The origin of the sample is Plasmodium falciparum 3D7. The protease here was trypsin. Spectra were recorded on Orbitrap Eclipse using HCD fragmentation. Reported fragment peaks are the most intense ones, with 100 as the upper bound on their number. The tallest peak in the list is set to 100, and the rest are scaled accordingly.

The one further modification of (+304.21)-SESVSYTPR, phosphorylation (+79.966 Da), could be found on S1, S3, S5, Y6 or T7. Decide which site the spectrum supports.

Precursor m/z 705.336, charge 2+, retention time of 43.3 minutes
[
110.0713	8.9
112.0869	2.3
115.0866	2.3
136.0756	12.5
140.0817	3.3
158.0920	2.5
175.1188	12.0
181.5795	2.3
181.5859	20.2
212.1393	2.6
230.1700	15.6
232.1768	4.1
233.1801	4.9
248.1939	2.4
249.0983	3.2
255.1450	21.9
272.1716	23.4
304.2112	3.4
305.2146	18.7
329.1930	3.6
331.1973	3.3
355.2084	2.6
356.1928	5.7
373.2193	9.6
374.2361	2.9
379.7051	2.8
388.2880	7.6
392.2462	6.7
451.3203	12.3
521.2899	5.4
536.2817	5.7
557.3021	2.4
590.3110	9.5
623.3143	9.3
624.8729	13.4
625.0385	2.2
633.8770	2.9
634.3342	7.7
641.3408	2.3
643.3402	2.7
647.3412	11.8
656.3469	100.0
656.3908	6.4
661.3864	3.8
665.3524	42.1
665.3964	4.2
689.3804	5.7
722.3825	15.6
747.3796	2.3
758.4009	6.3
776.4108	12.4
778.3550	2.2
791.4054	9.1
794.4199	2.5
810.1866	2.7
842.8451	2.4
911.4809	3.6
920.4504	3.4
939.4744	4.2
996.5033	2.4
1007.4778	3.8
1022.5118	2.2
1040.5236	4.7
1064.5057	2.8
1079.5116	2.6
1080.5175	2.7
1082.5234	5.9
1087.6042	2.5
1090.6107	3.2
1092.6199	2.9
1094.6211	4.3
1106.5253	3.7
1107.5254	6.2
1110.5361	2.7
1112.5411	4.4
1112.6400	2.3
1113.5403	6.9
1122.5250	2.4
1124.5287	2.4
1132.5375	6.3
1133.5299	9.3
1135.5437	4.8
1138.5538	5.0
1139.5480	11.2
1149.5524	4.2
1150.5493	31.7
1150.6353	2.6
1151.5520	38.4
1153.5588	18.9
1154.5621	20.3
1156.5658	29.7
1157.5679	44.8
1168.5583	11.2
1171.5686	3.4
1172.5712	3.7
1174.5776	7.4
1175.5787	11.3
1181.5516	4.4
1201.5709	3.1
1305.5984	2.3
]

Compatible with b(1) at 392.2462 and b(2) at 521.2899: S3. Not compatible: S1. ion(s): y(5) at 623.3143 and y(6) at 722.3825 | fits: S3 | does not fit: S5. Take y(4) at 536.2817, y(5) at 623.3143 and y(6) at 722.3825: this evidence fits S3 and not Y6. The modification is on S3: (+304.21)-SES(+79.97)VSYTPR.

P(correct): 99%
What each peak is: 656.3469 precursor-H3PO4++, 272.1716 y(2), 255.1450 y(2)-NH3, 305.2146 tag ion, 722.3825 y(6), 136.0756 imm(Y), 776.4108 b(5)-H3PO4, 175.1188 y(1), 373.2193 y(3), 590.3110 b(3)-H3PO4, 623.3143 y(5), 791.4054 y(7)-H3PO4, 392.2462 b(1), 689.3804 b(4)-H3PO4, 536.2817 y(4), 356.1928 y(3)-NH3, 521.2899 b(2), 1040.5236 b(7)-H3PO4, 939.4744 b(6)-H3PO4, 920.4504 y(8)-H3PO4, 355.2084 y(3)-H2O, 158.0920 y(1)-NH3, 112.0869 imm(R-NH3)